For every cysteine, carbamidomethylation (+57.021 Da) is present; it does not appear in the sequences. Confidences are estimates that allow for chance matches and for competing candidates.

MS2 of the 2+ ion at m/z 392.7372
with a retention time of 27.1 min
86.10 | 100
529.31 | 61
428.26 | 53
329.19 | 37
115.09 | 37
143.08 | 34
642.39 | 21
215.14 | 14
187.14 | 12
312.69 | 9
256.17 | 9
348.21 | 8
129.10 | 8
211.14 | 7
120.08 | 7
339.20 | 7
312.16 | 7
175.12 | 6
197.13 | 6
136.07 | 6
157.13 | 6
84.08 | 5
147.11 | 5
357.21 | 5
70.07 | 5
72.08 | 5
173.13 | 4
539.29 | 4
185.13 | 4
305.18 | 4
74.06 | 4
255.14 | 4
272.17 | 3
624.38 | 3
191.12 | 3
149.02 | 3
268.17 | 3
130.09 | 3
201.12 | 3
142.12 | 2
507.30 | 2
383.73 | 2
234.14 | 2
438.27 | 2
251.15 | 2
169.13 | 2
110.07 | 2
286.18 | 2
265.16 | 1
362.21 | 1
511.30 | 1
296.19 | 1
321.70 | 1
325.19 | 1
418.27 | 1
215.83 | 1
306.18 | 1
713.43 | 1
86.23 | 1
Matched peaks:
* 70.07 = imm P
* 72.08 = imm V
* 74.06 = imm T
* 86.10 = imm L/I
* 115.09 = a2
* 143.08 = b2
* 157.13 = int(AL-28)
* 173.13 = int(TV-28)
* 175.12 = y1
* 185.13 = int(AL)
* 187.14 = int(LT-28)
* 197.13 = int(LT-18)
* 201.12 = int(TV)
* 215.14 = int(LT)
* 255.14 = y2-17
* 256.17 = b3
* 265.16 = y5^2+
* 268.17 = int(ALT-18)
* 272.17 = y2
* 286.18 = int(ALT)
* 312.16 = y3-17
* 312.69 = y6-18^2+
* 321.70 = y6^2+
* 329.19 = y3
* 339.20 = b4-18
* 348.21 = y7-18^2+
* 357.21 = b4
* 383.73 = precursor-18^2+
* 428.26 = y4
* 438.27 = b5-18
* 511.30 = y5-18
* 529.31 = y5
* 624.38 = y6-18
* 642.39 = y6
* 713.43 = y7
Peptide: AALTVGPR
Reliability: 99%
Elemental formula: C34H61N11O10; Calculated monoisotopic mass: 783.4603 Da; Explained intensity: 86%; Bond coverage: 7 of 7; Source protein: Catalase (A0A7M7QCG1); Protein's organism: Nasonia vitripennis; Order not fixed by the main ion series: none

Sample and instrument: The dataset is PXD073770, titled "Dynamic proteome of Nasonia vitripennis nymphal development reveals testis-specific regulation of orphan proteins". Derived from Nasonia vitripennis. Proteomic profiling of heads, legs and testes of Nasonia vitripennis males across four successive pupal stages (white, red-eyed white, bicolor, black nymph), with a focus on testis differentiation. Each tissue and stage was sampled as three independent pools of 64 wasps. The peptides come from proteins digested with trypsin. Tandem mass spectra were obtained on Q Exactive HF.